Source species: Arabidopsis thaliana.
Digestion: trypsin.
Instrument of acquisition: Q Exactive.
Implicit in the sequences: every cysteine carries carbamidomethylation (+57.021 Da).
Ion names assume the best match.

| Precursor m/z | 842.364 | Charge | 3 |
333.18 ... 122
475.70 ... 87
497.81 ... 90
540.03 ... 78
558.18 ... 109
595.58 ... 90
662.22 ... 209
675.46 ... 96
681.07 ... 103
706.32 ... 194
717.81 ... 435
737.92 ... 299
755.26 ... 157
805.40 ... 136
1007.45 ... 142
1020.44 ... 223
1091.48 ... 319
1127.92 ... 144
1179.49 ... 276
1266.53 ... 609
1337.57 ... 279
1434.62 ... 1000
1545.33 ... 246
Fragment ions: 706.32 y6+; 717.81 y14++; 805.40 y7+; 1007.45 y9+; 1020.44 b10+; 1091.48 b11+; 1179.49 y11+; 1266.53 y12+; 1337.57 y13+; 1434.62 y14+
Best candidate: MDTDKASAEAAPASGDSDVNMQDAK
Match confidence: good, 90%
Next best: -
Chemical formula: C99H161N29O44S2 | Theoretical neutral mass: 2524.0694 Da | Intensity explained: 66% | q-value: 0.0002 | Precursor neutral mass: 2524.070 Da | Residues the ladder does not order: M1-A10, G15-D16, S17-D18, N20-K25